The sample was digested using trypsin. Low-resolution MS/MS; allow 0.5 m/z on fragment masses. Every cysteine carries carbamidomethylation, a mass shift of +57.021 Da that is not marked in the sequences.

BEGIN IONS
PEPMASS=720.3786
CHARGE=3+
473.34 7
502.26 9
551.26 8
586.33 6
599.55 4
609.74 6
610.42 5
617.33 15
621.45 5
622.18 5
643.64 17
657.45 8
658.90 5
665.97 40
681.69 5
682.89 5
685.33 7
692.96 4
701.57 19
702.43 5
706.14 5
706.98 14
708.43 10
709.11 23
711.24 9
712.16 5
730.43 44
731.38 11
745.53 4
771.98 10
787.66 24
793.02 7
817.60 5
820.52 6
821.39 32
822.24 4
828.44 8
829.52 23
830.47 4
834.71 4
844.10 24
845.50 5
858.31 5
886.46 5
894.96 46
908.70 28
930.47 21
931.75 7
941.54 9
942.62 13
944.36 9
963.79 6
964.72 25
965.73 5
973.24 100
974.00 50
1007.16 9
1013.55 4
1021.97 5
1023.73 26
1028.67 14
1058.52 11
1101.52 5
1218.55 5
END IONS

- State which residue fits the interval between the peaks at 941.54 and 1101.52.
  The separation is 159.98, consistent with cysteine (C) with carbamidomethylation at residue mass 160.03.

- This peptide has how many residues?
  18 amino acid residues.

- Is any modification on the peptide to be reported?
  No.

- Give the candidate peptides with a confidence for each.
  ITEELKNICNDVLDLLEK
Confidence: 99%

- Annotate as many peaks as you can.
  502.26 is y4, 551.26 is b9++, 586.33 is b5, 609.74 is y10++, 617.33 is y5, 665.97 is b11++, 730.43 is y6, 731.38 is y6 isotope, 771.98 is b13++, 787.66 is y13++, 828.44 is b7, 829.52 is y7, 830.47 is y7 isotope, 844.10 is y14++, 908.70 is y15++, 941.54 is b8, 942.62 is b16++, 973.24 is y16++, 1007.16 is b17++, 1023.73 is y17++, 1058.52 is y9, 1101.52 is b9, 1218.55 is y10

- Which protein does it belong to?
  14-3-3 protein zeta (CGI_10014966, K1P9N7), residues 88 to 105.

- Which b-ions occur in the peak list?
  b5, b7, b8, b9, b11, b13, b16 and b17.

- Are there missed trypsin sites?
  Yes, 1: after K6.

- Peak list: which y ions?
  y4, y5, y6, y7, y9, y10, y13, y14, y15, y16 and y17.